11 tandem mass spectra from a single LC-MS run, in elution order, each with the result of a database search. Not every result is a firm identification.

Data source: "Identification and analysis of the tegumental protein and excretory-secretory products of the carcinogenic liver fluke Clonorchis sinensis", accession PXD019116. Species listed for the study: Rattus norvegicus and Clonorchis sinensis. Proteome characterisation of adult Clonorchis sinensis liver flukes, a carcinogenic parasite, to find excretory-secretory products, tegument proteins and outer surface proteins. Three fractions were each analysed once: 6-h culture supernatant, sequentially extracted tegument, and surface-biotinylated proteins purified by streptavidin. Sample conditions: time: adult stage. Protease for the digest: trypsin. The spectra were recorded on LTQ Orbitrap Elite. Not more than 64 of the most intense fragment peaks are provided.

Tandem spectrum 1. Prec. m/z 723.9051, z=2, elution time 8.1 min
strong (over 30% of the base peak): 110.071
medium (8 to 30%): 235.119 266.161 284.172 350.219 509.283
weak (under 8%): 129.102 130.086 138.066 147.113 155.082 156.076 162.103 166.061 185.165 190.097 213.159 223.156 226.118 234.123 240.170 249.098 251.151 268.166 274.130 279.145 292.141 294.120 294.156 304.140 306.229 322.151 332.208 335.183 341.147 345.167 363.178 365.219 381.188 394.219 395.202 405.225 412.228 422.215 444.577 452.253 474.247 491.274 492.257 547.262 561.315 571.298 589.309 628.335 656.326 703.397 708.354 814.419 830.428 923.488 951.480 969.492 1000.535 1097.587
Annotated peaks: 147.11 (y1), 284.17 (y2), 412.23 (y3), 509.28 (y4), 830.43 (y7), 1000.54 (y9), 1097.59 (y10), 213.16 (b2), 350.22 (b3), 129.10 (y1-H2O), 130.09 (y1-NH3), 266.16 (y2-H2O), 394.22 (y3-H2O), 395.20 (y3-NH3), 491.27 (y4-H2O), 492.26 (y4-NH3), 332.21 (b3-H2O), 185.17 (a2), 155.08 (int. PG), 223.16 (int. IH-CO), 226.12 (int. PQ), 235.12 (int. HP), 251.15 (int. IH), 268.17 (int. PGL), 292.14 (int. HPG), 304.14 (int. PSH-H2O), 322.15 (int. PSH), 363.18 (int. HPQ), 365.22 (int. PGLP), 405.23 (int. IHPG), 452.25 (int. PGLPS), 547.26 (int. PSHPQ), 589.31 (int. PGLPSH), 110.07 (imm(H))
Candidate: VIHPGLPSHPQHK (90%)
PTMs: none | Molecular formula: C66H103N21O16 | Explained intensity: 79% | Protein: Cystathionine gamma-lyase (CSKR_101598, A0A8T1M4K3) | Protein positions: 303-315 | Organism: Clonorchis sinensis

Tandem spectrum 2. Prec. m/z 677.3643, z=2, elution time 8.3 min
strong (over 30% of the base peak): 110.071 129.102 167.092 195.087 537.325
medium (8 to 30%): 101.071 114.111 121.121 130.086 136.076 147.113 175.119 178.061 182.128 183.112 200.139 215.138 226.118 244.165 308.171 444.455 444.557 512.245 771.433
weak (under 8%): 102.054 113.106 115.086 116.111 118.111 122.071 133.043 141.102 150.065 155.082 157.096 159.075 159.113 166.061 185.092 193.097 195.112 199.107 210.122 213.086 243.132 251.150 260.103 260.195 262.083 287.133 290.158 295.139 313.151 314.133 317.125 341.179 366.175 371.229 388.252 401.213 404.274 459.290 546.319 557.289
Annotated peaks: 147.11 (y1), 260.20 (y2), 388.25 (y3), 459.29 (y4), 546.32 (y5), 771.43 (y8), 195.09 (b2), 308.17 (b3), 129.10 (y1-H2O), 130.09 (y1-NH3), 371.23 (y3-NH3), 290.16 (b3-H2O), 167.09 (a2), 226.12 (int. PGA), 287.13 (int. SAQ), 313.15 (int. SPGA), 512.25 (int. PGASAQ), 101.07 (imm(Q)), 110.07 (imm(H))
Candidate: GHLTSSPGASAQLK (90%)
PTMs: none | Molecular formula: C57H96N18O20 | Explained intensity: 49%

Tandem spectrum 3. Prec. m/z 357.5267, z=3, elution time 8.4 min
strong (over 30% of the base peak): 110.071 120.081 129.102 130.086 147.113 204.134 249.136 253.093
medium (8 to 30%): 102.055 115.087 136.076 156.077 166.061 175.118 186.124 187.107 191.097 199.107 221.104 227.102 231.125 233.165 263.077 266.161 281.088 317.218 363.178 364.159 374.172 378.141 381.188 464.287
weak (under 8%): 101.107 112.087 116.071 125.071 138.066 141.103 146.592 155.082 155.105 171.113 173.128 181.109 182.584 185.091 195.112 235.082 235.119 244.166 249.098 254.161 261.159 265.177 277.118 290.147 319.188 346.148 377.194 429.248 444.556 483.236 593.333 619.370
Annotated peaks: 147.11 (y1), 204.13 (y2), 317.22 (y3), 464.29 (y4), 593.33 (y5), 266.16 (b2), 381.19 (b3), 191.10 (b3 2+), 129.10 (y1-H2O), 130.09 (y1-NH3), 186.12 (y2-H2O), 187.11 (y2-NH3), 249.14 (b2-NH3), 125.07 (b2-NH3 2+), 363.18 (b3-H2O), 364.16 (b3-NH3), 182.58 (b3-NH3 2+), 101.11 (a1), 171.11 (int. LG), 199.11 (int. PE-CO), 227.10 (int. PE), 233.17 (int. FL-CO), 253.09 (int. HD), 261.16 (int. FL), 277.12 (int. EF), 374.17 (int. PEF), 102.06 (imm(E)), 110.07 (imm(H)), 120.08 (imm(F))
Candidate: KHDPEFLGK (99%)
PTMs: none | Molecular formula: C49H75N13O14 | Explained intensity: 76%

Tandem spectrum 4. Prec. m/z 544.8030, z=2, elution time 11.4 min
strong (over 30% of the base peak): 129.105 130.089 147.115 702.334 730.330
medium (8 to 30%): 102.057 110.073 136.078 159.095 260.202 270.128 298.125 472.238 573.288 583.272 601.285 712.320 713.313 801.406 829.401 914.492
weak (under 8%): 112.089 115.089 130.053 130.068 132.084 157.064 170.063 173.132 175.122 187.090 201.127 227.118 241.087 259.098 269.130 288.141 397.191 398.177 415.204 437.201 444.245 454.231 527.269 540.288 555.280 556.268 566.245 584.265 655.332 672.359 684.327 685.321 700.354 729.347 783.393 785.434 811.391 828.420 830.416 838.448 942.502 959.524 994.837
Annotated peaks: none
Candidate: no peptide assigned

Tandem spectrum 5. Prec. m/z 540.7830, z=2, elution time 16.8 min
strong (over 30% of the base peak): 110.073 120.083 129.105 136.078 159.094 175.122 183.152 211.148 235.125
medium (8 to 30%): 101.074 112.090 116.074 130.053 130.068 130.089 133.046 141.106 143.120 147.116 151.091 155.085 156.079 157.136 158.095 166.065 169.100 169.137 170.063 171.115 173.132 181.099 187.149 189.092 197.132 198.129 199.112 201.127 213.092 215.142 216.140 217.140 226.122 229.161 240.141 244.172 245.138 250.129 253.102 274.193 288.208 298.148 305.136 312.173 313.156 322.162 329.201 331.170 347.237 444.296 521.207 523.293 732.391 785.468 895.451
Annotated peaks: none
Candidate: not identified

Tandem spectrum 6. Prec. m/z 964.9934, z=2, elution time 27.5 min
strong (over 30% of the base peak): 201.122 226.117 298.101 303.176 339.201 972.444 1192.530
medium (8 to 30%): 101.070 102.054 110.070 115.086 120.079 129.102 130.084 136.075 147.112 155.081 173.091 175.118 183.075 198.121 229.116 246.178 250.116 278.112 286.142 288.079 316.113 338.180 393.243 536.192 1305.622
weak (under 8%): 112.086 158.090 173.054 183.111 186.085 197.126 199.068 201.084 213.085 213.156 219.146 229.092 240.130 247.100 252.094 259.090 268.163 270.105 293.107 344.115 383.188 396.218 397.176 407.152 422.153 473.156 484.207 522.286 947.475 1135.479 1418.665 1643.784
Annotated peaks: 175.12 (y1), 303.18 (y3), 972.44 (y10), 1192.53 (y12), 1305.62 (y13), 173.09 (b2), 158.09 (y1-NH3), 155.08 (b2-H2O), 268.16 (b3-H2O), 339.20 (int. LPQ), 101.07 (imm(Q)), 112.09 (imm(R-NH3)), 136.08 (imm(Y))
Candidate: ATLPQIIGYPGNQSADAGR (90%)
PTMs: none | Molecular formula: C83H133N25O28 | Explained intensity: 33%

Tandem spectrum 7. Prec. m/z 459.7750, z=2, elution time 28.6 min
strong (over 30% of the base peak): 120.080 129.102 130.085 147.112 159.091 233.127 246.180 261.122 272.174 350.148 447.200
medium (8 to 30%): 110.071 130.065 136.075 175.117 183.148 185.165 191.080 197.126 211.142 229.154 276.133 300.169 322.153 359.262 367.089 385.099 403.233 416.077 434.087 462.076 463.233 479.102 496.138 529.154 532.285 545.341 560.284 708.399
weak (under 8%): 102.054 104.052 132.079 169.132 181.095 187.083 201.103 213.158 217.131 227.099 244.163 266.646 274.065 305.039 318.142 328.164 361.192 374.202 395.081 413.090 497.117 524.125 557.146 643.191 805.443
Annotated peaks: 147.11 (y1), 246.18 (y2), 359.26 (y3), 545.34 (y4), 708.40 (y5), 403.23 (y6 2+), 211.14 (b2), 374.20 (b3), 560.28 (b4), 129.10 (y1-H2O), 130.09 (y1-NH3), 229.15 (y2-NH3), 183.15 (a2), 532.29 (a4), 447.20 (int. PYW), 463.23 (int. YWI), 136.08 (imm(Y)), 159.09 (imm(W))
Candidate: IPYWIVK (55%); else LPYWIVK (35%)

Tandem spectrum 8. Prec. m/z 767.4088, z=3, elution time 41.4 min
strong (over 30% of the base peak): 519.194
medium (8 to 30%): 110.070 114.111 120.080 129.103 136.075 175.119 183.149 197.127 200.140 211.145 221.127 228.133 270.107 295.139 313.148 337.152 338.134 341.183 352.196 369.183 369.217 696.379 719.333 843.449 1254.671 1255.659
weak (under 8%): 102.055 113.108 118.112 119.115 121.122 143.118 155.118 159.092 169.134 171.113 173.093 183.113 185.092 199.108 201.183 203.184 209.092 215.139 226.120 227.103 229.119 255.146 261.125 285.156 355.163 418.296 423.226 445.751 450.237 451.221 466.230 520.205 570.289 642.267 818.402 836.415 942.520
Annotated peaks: 175.12 (y1), 369.22 (y3), 696.38 (y6), 843.45 (y7), 942.52 (y8), 1254.67 (y11), 226.12 (b2), 355.16 (b3), 836.42 (b8), 255.15 (y2-NH3), 352.20 (y3-NH3), 209.09 (b2-NH3), 337.15 (b3-H2O), 338.13 (b3-NH3), 450.24 (b4-H2O), 451.22 (b4-NH3), 719.33 (b7-H2O), 818.40 (b8-H2O), 270.11 (int. PGD), 295.14 (int. PSQ-H2O), 313.15 (int. PSQ), 466.23 (int. PGDVP), 102.06 (imm(E)), 120.08 (imm(F))
Candidate: QPEIPGDVPIPSQVFPVMPPR (90%)
PTMs: none | Molecular formula: C106H166N26O29S | Explained intensity: 40%

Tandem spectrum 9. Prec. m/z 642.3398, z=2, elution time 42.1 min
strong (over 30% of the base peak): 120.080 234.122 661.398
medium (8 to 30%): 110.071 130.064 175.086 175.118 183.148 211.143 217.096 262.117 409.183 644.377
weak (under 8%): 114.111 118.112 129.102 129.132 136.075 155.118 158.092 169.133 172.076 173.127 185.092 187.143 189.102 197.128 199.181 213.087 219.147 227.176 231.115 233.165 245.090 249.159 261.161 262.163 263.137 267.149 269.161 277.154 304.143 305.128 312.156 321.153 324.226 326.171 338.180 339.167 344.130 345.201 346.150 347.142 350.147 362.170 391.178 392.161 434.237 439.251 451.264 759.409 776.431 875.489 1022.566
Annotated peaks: 175.12 (y1), 338.18 (y2), 451.26 (y3), 661.40 (y5), 776.43 (y6), 875.49 (y7), 1022.57 (y8), 262.12 (b2), 409.18 (b3), 158.09 (y1-NH3), 321.15 (y2-NH3), 434.24 (y3-NH3), 644.38 (y5-NH3), 245.09 (b2-NH3), 391.18 (b3-H2O), 392.16 (b3-NH3), 234.12 (a2), 183.15 (int. PL-CO), 185.09 (int. DP-CO), 199.18 (int. LL-CO), 211.14 (int. PL), 213.09 (int. DP), 227.18 (int. LL), 249.16 (int. LY-CO), 277.15 (int. LY), 312.16 (int. VDP), 324.23 (int. PLL), 326.17 (int. DPL), 362.17 (int. FVD), 439.25 (int. DPLL), 120.08 (imm(F)), 136.08 (imm(Y))
Candidate: NFFVDPLLYR (99%)
PTMs: none | Molecular formula: C63H90N14O15 | Explained intensity: 74%

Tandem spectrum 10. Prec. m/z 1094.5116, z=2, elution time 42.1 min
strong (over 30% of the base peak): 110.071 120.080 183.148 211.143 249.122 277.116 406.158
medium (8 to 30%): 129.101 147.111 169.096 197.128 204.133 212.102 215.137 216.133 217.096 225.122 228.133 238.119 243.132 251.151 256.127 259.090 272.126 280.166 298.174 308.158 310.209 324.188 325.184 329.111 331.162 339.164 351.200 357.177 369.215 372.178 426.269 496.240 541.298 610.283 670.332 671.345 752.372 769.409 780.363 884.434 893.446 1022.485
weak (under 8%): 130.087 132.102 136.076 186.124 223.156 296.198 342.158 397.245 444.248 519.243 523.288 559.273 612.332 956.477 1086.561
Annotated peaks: 147.11 (y1), 204.13 (y2), 351.20 (y3), 610.28 (y6), 225.12 (b2), 324.19 (b3), 496.24 (b5), 780.36 (b7), 893.45 (b8), 1022.49 (b9), 129.10 (y1-H2O), 130.09 (y1-NH3), 186.12 (y2-H2O), 197.13 (a2), 296.20 (a3), 752.37 (a7), 228.13 (int. GGL), 357.18 (int. EGGL), 110.07 (imm(H)), 120.08 (imm(F))
Candidate: [-17.0265]-QLVDGFHLEAEEGGLGSDFGK (99%)
PTMs: cyclisation to pyroglutamate on the N-terminus | Molecular formula: C97H142N24O34 | Explained intensity: 31%

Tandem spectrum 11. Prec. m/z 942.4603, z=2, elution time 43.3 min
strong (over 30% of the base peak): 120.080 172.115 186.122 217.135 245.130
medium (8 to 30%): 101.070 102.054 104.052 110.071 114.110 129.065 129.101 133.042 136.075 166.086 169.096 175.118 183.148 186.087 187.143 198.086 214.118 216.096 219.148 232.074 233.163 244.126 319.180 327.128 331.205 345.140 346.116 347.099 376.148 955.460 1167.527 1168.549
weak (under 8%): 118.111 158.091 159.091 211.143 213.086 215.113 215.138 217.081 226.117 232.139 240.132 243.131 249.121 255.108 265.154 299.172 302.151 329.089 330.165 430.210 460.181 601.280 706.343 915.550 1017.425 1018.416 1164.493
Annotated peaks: 175.12 (y1), 232.14 (y2), 331.21 (y3), 706.34 (y6), 216.10 (b2), 345.14 (b3), 158.09 (y1-NH3), 215.11 (y2-NH3), 198.09 (b2-H2O), 327.13 (b3-H2O), 101.07 (a1), 330.17 (int. SEL), 376.15 (int. PYD), 102.05 (imm(E)), 120.08 (imm(F)), 136.08 (imm(Y))
Candidate: QSELFIPDFTPYDVGR (55%); else another sequence or form (45%)